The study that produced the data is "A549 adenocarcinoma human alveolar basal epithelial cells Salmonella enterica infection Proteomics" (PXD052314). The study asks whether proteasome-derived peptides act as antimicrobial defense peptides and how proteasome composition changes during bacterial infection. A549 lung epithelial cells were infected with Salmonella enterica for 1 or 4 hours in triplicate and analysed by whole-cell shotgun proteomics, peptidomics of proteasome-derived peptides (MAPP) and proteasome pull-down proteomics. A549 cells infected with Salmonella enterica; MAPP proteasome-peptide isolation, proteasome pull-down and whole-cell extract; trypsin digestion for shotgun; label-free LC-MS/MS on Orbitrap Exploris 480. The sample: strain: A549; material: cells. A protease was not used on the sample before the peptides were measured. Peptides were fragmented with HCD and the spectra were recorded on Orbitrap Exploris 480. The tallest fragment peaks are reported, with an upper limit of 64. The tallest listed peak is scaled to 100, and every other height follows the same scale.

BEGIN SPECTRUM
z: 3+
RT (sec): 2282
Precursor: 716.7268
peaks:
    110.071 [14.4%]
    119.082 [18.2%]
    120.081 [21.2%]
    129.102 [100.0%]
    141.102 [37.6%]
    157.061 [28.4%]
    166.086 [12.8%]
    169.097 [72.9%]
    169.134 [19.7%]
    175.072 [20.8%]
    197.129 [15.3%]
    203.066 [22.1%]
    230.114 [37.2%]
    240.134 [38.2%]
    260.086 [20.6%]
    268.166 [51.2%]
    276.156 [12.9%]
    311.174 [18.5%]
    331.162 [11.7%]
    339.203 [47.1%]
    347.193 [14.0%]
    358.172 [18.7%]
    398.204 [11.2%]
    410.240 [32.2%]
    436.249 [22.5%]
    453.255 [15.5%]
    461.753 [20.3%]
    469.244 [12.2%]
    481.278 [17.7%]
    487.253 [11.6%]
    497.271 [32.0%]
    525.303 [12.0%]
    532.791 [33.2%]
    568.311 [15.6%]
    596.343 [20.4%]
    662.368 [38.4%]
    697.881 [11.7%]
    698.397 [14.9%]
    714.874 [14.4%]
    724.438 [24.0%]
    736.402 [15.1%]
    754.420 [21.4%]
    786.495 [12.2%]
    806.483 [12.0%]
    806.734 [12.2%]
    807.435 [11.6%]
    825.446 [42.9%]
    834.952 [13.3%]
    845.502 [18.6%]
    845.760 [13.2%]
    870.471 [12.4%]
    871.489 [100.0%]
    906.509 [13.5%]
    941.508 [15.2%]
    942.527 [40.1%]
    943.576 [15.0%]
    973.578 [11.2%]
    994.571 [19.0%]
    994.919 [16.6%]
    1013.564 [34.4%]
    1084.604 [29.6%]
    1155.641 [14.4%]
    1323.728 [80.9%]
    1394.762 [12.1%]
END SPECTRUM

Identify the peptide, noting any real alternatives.
APVAAATTAAPAAAAAPAKVEAKE
Assignment confidence: 95%
Other contenders: none

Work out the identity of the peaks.
a2 (141.10), b2 (169.10), int(PV-CO) (169.13), int(PV) (197.13), int(AAP) (240.13), b3 (268.17), y2 (276.16), int(AAPA) (311.17), b4 (339.20), y3 (347.19), b5 (410.24), y8^2 (436.25), b6 (481.28), int(PAKVE) (525.30), int(PAKVEA) (596.34), y14^2 (662.37), y15^2 (697.88), b9-H2O (736.40), b10-H2O (807.44), b10 (825.45), y8 (871.49), y9 (942.53), y10 (1013.56), y11 (1084.60), y12 (1155.64), y14 (1323.73), y15 (1394.76)

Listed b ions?
b2, b3, b4, b5, b6 and b10.

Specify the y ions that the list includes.
y2, y3, y8, y9, y10, y11, y12, y14 and y15.

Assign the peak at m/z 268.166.
The peak at m/z 268.166 is the ion b3, which here means the first 3 residues (APV), charge 1+.

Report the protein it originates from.
Large ribosomal subunit protein uL10 (RPLP0, P05388, Homo sapiens), residues 279 to 302.